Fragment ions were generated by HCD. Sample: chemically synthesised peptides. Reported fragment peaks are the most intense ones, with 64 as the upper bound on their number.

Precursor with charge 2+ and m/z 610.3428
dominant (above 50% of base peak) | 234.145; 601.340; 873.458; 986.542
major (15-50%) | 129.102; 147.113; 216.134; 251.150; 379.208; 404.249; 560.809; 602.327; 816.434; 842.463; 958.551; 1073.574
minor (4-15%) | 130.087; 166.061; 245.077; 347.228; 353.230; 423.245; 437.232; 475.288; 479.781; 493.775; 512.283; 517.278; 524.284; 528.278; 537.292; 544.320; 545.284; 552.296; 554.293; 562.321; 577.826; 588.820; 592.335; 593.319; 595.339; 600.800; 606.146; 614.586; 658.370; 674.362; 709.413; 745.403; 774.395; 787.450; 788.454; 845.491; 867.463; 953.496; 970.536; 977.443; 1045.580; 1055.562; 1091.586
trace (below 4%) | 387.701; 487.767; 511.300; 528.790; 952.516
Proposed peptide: VPRSAFSAGLSK (confidence 99%)
Cleavages seen: 10 of 11; Precursor neutral mass: 1218.671 Da; Order not shown by the fragments: S4-A5
Ion assignments:
m/z 147.113: y1
m/z 234.145: y2
m/z 347.228: y3
m/z 404.249: y4
m/z 475.288: y5
m/z 562.321: y6
m/z 867.463: y9
m/z 512.283: y10++
m/z 560.809: y11++
m/z 353.230: b3
m/z 511.300: b5
m/z 658.370: b6
m/z 745.403: b7
m/z 816.434: b8
m/z 873.458: b9
m/z 437.232: b9++
m/z 986.542: b10
m/z 493.775: b10++
m/z 1073.574: b11
m/z 537.292: b11++
m/z 129.102: y1-H2O
m/z 130.087: y1-NH3
m/z 216.134: y2-H2O
m/z 552.296: y11-NH3++
m/z 1055.562: b11-H2O
m/z 958.551: a10
m/z 1045.580: a11
m/z 601.340: precursor-H2O++